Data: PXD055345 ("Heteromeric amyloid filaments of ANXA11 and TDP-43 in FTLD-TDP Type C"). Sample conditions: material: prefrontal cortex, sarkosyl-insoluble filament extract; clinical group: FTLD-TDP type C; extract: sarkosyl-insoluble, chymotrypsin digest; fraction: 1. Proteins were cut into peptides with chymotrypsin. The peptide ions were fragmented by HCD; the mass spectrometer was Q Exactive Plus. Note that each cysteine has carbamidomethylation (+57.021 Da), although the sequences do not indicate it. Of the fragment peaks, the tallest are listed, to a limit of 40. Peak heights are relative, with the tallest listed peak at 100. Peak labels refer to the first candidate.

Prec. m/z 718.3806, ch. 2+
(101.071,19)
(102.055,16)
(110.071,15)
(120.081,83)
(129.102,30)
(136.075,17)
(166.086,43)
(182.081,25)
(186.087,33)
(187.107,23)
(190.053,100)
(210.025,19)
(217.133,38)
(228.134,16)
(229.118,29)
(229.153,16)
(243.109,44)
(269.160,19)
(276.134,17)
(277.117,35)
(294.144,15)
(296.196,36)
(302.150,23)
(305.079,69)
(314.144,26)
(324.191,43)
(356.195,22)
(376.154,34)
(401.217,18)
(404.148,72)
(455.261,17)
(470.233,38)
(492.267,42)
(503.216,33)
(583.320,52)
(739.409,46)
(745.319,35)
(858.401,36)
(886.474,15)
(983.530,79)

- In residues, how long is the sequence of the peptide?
  A total of 13 residues.

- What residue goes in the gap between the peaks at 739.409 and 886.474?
  Observed difference: 147.065. Matching residue: phenylalanine (F). Residue mass: 147.068.

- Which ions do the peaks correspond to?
  269.160 -> y2 +HL; 470.233 -> y4 +SN; 583.320 -> y5 +I; 739.409 -> y7 +GV; 886.474 -> y8 +F; 983.530 -> y9 +P; 492.267 -> y9^2; 324.191 -> b3 +(-17.03)-QLV; 296.196 -> a3; 302.150 -> internal PFG; 401.217 -> internal PFGV; 101.071 -> imm(Q); 102.055 -> imm(E); 110.071 -> imm(H); 120.081 -> imm(F)

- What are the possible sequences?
  (-17.03)-QLVEPFGVISNHL
Reliability: high

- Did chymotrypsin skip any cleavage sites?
  Cleavage was missed after L2 and F6, for a total of 2.

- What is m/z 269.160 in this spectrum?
  The peak at m/z 269.160 is assigned to y2, which represents the last 2 residues (HL), charge 1+.

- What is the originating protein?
  Matrin-3 (MATR3, P43243), residues 417 to 429.

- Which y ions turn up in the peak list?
  y2, y4, y5, y7, y8 and y9.